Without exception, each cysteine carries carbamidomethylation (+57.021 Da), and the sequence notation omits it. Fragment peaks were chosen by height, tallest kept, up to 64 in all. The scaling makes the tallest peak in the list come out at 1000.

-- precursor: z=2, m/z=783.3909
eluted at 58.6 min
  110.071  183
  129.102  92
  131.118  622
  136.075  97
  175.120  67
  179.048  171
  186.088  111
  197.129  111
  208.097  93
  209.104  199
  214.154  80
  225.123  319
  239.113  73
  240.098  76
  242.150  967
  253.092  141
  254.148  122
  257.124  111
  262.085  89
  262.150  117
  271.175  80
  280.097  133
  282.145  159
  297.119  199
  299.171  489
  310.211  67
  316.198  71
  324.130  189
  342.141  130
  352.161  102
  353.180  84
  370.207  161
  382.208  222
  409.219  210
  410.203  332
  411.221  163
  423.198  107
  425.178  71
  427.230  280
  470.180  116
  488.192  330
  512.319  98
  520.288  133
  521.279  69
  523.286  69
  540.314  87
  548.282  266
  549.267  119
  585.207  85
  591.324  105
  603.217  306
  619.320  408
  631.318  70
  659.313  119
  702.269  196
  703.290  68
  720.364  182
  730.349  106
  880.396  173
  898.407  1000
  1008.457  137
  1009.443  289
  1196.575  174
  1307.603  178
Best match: LQQGLQPVVDHATC (prob. 0.99)
Molecular formula: C66H108N20O22S
Mass error: +0.3 ppm
Share of listed intensity explained: 71%
Bonds covered: 9 of 13
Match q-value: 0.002
Specificity: one end was not made by the enzyme
Order not shown by the fragments: L1-Q2, P7-V9, H11-A12
Matched peaks: {"imm H": 110.071, "y(1)+": 179.048, "int(QG)": 186.088, "int(PV)": 197.129, "int(HA)": 209.104, "a(2)+": 214.154, "b(2)-NH3+": 225.123, "b(2)+": 242.150, "int(DH)": 253.092, "int(QQ)": 257.124, "y(2)-H2O+": 262.085, "y(2)+": 280.097, "int(QGL)": 299.171, "int(DHA)": 324.130, "int(VDH)": 352.161, "b(3)-NH3+": 353.180, "b(3)+": 370.207, "b(4)-H2O+": 409.219, "b(4)-NH3+": 410.203, "int(PVVD)": 411.221, "int(VDHA)": 423.198, "int(DHAT)": 425.178, "b(4)+": 427.230, "y(4)-H2O+": 470.180, "y(4)+": 488.192, "a(5)+": 512.319, "b(5)-NH3+": 523.286, "b(5)+": 540.314, "int(PVVDH)": 548.282, "y(5)-H2O+": 585.207, "y(5)+": 603.217, "int(PVVDHA)": 619.320, "y(8)-H2O+": 880.396, "y(8)+": 898.407, "y(9)-H2O+": 1008.457, "y(9)-NH3+": 1009.443, "y(11)+": 1196.575, "y(12)-NH3+": 1307.603}

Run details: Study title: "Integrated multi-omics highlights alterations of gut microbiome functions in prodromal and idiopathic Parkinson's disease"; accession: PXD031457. Experimental condition: organism: human gut metagenome; material: feces. The sample was digested using trypsin. The instrument used was Q Exactive HF.